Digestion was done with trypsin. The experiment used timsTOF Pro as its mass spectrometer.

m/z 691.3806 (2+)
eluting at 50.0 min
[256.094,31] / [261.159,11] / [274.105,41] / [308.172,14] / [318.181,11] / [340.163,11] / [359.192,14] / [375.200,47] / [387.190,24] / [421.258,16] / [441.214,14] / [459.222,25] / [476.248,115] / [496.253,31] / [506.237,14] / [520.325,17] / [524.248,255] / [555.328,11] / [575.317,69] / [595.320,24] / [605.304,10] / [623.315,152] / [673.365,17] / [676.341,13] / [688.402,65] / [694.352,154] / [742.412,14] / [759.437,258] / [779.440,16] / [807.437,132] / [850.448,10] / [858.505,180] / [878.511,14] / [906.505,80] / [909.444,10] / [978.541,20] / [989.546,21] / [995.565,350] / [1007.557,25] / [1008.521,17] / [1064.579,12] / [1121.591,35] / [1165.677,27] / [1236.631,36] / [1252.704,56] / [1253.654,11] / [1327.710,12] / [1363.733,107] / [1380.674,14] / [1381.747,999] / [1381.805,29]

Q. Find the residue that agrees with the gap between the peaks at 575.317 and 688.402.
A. The gap is 113.085, which matches leucine or isoleucine (L/I), residue mass 113.084.

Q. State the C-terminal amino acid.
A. Lysine (K).

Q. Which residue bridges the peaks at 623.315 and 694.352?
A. The gap comes to 71.037. The residue that fits is alanine (A), residue mass 71.037.

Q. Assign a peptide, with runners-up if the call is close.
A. [Acetyl]-SSGIHVALVTGGNK
Conf.: 0.99

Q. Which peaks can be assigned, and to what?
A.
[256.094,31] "b3-H2O" / [261.159,11] "y2" / [274.105,41] "b3" / [308.172,14] "int. GIH" / [318.181,11] "y3" / [340.163,11] "?" / [359.192,14] "a4" / [375.200,47] "y4" / [387.190,24] "b4" / [421.258,16] "int. IHVA" / [441.214,14] "?" / [459.222,25] "y5-NH3" / [476.248,115] "y5" / [496.253,31] "a5" / [506.237,14] "b5-H2O" / [520.325,17] "?" / [524.248,255] "b5" / [555.328,11] "?" / [575.317,69] "y6" / [595.320,24] "a6" / [605.304,10] "b6-H2O" / [623.315,152] "b6" / [673.365,17] "?" / [676.341,13] "b7-H2O" / [688.402,65] "y7" / [694.352,154] "b7" / [742.412,14] "y8-NH3" / [759.437,258] "y8" / [779.440,16] "a8" / [807.437,132] "b8" / [850.448,10] "?" / [858.505,180] "y9" / [878.511,14] "a9" / [906.505,80] "b9" / [909.444,10] "?" / [978.541,20] "y10-NH3" / [989.546,21] "b10-H2O" / [995.565,350] "y10" / [1007.557,25] "b10" / [1008.521,17] "?" / [1064.579,12] "b11" / [1121.591,35] "b12" / [1165.677,27] "y12" / [1236.631,36] "?" / [1252.704,56] "y13" / [1253.654,11] "?" / [1327.710,12] "?" / [1363.733,107] "?" / [1380.674,14] "?" / [1381.747,999] "p" / [1381.805,29] "?"

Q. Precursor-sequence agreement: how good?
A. From the calculated m/z, 691.3753, an error of +7.6 ppm follows.